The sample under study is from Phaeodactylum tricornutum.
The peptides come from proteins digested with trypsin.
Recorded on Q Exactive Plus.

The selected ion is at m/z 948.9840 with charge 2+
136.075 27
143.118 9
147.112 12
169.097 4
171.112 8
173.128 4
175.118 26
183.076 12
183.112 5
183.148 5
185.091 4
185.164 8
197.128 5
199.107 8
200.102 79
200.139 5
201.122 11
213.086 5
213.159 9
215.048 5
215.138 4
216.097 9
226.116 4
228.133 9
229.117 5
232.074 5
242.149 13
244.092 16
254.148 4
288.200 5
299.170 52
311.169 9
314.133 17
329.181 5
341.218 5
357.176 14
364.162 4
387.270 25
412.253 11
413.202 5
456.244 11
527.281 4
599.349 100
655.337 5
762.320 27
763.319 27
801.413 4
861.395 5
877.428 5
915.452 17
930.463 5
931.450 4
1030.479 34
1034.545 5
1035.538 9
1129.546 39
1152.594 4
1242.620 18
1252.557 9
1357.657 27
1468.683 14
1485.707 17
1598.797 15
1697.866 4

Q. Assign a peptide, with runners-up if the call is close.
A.
1. AQVLQDIVDNSDPDVLR (prob. 99%)

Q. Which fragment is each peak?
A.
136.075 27 n/a
143.118 9 n/a
147.112 12 n/a
169.097 4 n/a
171.112 8 n/a
173.128 4 n/a
175.118 26 y1
183.076 12 b2-NH3
183.112 5 n/a
183.148 5 n/a
185.091 4 internal-DP-CO
185.164 8 internal-VL-CO
197.128 5 n/a
199.107 8 n/a
200.102 79 b2
200.139 5 internal-QV-CO
201.122 11 internal-DI-CO
213.086 5 internal-DP
213.159 9 internal-VL
215.048 5 n/a
215.138 4 n/a
216.097 9 internal-QD-CO
226.116 4 n/a
228.133 9 internal-QV
229.117 5 internal-DI
232.074 5 n/a
242.149 13 internal-LQ
244.092 16 internal-QD
254.148 4 n/a
288.200 5 y2
299.170 52 b3
311.169 9 n/a
314.133 17 n/a
329.181 5 n/a
341.218 5 internal-QVL
357.176 14 internal-LQD
364.162 4 n/a
387.270 25 y3
412.253 11 b4
413.202 5 n/a
456.244 11 internal-VLQD
527.281 4 n/a
599.349 100 y5
655.337 5 b6
762.320 27 n/a
763.319 27 n/a
801.413 4 y7
861.395 5 n/a
877.428 5 n/a
915.452 17 y8
930.463 5 n/a
931.450 4 n/a
1030.479 34 y9
1034.545 5 n/a
1035.538 9 n/a
1129.546 39 y10
1152.594 4 n/a
1242.620 18 y11
1252.557 9 n/a
1357.657 27 y12
1468.683 14 y13-NH3
1485.707 17 y13
1598.797 15 y14
1697.866 4 y15

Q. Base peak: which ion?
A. The identity of the m/z 599.349 peak is y5: the last 5 residues (PDVLR), charge 1+.

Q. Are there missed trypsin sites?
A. No.

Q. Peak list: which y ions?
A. y1, y2, y3, y5, y7, y8, y9, y10, y11, y12, y13, y14 and y15.

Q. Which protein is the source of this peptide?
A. SWIRM domain-containing protein (PTTT1_LOCUS28232, A0A8J9S944), residues 559 to 575.